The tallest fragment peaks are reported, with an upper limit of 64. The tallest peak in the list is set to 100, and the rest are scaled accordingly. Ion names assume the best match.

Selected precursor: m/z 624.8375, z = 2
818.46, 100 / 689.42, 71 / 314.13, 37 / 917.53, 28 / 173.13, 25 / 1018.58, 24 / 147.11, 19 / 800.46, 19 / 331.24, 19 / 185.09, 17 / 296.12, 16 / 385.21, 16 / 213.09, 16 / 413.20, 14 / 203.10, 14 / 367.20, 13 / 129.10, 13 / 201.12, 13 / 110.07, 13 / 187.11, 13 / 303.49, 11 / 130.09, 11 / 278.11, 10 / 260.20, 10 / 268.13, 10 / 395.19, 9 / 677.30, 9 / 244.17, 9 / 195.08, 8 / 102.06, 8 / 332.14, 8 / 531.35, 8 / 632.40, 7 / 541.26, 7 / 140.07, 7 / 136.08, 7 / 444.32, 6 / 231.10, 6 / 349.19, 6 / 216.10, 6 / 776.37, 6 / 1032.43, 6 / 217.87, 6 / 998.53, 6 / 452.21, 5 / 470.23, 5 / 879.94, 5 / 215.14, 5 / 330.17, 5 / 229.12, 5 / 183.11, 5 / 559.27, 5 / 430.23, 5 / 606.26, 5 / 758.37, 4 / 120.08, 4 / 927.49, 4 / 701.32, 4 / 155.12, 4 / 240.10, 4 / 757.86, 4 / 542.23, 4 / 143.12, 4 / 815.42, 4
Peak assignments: 147.11 y_1 +K, 260.20 y_2 +L, 331.24 y_3 +A, 444.32 y_4 +I, 531.35 y_5 +S, 632.40 y_6 +T, 689.42 y_7 +G, 818.46 y_8 +E, 917.53 y_9 +V, 1018.58 y_10 +T, 231.10 b_2 +ET, 332.14 b_3 +T, 129.10 y_1-H2O, 130.09 y_1-NH3, 800.46 y_8-H2O, 213.09 b_2-H2O, 314.13 b_3-H2O, 413.20 b_4-H2O, 102.06 a_1, 203.10 a_2, 173.13 int TV-CO, 183.11 int TV-H2O, 201.12 int TV, 229.12 int VE, 330.17 int TVE
Plausible peptides:
#1 ETTVEGTSIALK	secure, 99%
Molecular formula: C53H93N13O21 | Bond coverage: 10 of 11 | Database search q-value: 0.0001 | Precursor neutral mass: 1247.660 Da | Stretches of unproven order: E1-T2

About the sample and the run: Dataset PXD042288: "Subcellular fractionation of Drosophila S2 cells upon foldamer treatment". Sampled organism(s): Drosophila melanogaster. Digest: trypsin. Peptides were fragmented with HCD and the spectra were recorded on Q Exactive HF.